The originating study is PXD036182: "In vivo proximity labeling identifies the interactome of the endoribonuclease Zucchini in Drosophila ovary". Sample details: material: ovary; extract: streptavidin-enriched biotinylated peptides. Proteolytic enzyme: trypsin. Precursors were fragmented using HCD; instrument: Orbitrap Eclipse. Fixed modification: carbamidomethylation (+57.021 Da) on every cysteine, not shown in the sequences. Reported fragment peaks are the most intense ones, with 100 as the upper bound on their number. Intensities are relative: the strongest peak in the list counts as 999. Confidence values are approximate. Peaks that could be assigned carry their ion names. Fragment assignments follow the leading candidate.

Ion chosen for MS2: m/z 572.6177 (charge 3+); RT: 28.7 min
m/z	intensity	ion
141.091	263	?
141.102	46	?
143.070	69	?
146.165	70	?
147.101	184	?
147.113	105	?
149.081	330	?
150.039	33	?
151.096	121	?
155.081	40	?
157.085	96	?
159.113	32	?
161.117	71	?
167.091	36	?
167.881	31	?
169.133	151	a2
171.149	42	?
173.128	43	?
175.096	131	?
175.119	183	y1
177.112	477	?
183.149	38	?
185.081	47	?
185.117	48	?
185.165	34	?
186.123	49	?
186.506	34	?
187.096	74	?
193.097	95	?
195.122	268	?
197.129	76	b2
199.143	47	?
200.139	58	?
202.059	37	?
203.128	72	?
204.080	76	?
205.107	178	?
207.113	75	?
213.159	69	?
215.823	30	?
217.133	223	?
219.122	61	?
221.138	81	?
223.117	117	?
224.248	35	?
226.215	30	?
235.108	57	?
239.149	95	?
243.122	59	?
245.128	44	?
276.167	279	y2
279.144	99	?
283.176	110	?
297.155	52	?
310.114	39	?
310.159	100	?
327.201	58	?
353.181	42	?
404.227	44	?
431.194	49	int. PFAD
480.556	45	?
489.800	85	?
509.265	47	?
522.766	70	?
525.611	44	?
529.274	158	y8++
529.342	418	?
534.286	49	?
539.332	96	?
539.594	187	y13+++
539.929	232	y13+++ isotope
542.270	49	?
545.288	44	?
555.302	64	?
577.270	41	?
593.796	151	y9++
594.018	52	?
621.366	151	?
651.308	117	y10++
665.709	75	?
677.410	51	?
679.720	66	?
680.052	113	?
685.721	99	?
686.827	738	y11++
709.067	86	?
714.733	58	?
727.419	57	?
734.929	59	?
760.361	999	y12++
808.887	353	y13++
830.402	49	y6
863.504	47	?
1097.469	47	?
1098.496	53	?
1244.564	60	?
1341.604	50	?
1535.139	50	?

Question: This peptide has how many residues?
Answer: Peptide length = 14 residues.

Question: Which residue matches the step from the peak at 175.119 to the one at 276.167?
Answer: The gap is 101.048, which matches threonine (T), residue mass 101.048.

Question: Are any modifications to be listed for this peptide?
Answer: No.

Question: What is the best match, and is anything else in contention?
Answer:
#1 VPFADEARYYVETR (very strong, 99%)